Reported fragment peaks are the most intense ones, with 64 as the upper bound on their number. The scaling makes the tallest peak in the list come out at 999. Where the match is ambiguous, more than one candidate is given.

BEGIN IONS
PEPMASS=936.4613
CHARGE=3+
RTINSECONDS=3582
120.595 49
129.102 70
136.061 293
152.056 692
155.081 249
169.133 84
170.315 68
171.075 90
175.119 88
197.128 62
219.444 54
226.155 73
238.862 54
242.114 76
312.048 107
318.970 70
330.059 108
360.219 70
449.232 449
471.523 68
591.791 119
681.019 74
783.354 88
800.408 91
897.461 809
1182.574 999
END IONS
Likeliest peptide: AVQGGGAT(+79.97)PVVGAVQGPVPGMPPMTQAPR (60%); something unlisted (40%)
Precursor neutral mass: 2806.362 Da
Labelled peaks: 155.081 (internal-GP); 169.133 (internal-PV-CO); 175.119 (y1); 197.128 (internal-PV); 449.232 (y8^2); 591.791 (y11^2); 800.408 (y7); 897.461 (y8); 1182.574 (y11)

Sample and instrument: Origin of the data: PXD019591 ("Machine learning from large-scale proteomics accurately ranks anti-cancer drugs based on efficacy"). The sample was sourced from Homo sapiens. Experimental condition: material: cancer cell line. Digestion enzyme: trypsin. Tandem mass spectra were obtained on Q Exactive Plus.